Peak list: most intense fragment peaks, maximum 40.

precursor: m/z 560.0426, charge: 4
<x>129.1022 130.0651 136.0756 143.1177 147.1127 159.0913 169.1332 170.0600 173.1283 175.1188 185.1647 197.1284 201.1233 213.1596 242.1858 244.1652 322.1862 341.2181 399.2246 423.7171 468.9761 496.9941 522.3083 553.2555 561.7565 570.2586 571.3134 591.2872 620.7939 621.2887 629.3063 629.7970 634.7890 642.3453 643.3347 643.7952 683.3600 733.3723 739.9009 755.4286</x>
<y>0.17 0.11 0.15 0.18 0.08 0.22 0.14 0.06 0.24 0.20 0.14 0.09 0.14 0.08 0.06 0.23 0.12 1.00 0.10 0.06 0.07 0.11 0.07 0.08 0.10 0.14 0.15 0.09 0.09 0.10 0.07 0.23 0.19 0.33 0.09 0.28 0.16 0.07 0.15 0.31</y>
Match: DK(cm)QWHLEGSFPVLATEPPK (less likely)
Observed mass: 2236.141 Da
Peak assignments: 341.2181 y3, 642.3453 y6, 755.4286 y7, 643.7952 b10^2, 244.1652 y2, 159.0913 Imm-W, 634.7890 b10-18^2, 129.1022 y1-18, 571.3134 y5, 169.1332 internal PV-28, 570.2586 b9^2, 185.1647 internal VL-28, 197.1284 internal PV, 213.1596 internal VL, 147.1127 y1

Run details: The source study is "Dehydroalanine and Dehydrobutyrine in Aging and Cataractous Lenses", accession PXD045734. Species of origin: Homo sapiens. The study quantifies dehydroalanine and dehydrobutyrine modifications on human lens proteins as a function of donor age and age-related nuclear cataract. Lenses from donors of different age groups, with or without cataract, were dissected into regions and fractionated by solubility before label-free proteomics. Experimental condition: material: lens fiber cells; extract: urea-insoluble fraction; lens region: inner nucleus. Protease for the digest: trypsin. The mass spectrometer used was Q Exactive, with HCD as the fragmentation method.